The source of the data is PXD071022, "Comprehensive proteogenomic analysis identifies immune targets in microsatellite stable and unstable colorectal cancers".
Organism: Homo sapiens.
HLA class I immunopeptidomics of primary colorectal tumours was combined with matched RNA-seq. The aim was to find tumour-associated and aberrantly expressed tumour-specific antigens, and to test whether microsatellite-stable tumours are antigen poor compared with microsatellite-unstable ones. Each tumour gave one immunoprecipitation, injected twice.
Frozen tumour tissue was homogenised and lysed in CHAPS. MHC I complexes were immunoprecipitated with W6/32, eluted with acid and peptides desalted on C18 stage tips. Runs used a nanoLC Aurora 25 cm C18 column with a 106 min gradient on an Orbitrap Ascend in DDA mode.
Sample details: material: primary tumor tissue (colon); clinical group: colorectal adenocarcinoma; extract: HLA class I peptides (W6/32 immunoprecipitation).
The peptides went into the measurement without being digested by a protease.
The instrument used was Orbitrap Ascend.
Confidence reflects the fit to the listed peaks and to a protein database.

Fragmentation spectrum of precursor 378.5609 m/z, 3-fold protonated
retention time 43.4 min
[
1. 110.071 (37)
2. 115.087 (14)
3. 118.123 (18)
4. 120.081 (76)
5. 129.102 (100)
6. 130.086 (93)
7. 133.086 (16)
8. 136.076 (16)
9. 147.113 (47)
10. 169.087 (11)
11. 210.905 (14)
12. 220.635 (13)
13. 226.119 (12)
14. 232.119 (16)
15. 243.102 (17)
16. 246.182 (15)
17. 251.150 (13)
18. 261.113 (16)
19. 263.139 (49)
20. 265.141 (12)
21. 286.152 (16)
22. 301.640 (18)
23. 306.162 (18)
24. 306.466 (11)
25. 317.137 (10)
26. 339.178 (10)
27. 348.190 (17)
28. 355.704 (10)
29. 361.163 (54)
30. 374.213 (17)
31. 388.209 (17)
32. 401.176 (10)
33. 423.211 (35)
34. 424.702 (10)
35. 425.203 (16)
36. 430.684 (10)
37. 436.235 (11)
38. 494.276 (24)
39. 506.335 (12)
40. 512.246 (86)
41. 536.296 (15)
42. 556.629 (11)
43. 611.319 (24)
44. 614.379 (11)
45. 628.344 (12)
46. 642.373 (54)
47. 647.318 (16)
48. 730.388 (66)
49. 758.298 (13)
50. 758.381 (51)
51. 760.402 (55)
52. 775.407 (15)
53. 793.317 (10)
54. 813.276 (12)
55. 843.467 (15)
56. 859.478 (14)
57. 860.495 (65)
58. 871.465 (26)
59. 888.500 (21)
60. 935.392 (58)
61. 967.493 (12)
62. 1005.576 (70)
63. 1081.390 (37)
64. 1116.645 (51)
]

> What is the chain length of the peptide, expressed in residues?
Peptide length = 9 residues.

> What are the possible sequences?
KERDVFLVK
Assignment confidence: 0.99

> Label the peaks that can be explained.
129.102 = y1-H2O, 130.086 = y1-NH3, 512.246 = b4-NH3, 120.081 = F immonium, 1005.576 = y8, 860.495 = a7, 758.381 = b6-NH3, 147.113 = y1, 871.465 = b7-NH3, 611.319 = b5-NH3, 888.500 = b7, 306.162 = b5-NH3(2+), 388.209 = b6(2+), 246.182 = y2, 775.407 = b6, 265.141 = b4(2+), 506.335 = y4, 628.344 = b5, 436.235 = b7-NH3(2+), 401.176 = int ERD

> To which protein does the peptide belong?
Set1/Ash2 histone methyltransferase complex subunit ASH2 (ASH2L, Q9UBL3), residues 229 to 237.

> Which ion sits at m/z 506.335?
It is y4 at m/z 506.335: the last 4 residues (FLVK), charge 1+.

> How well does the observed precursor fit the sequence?
m/z (calc) = 378.5608; error = +0.4 ppm.

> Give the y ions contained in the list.
y1, y2, y4 and y8.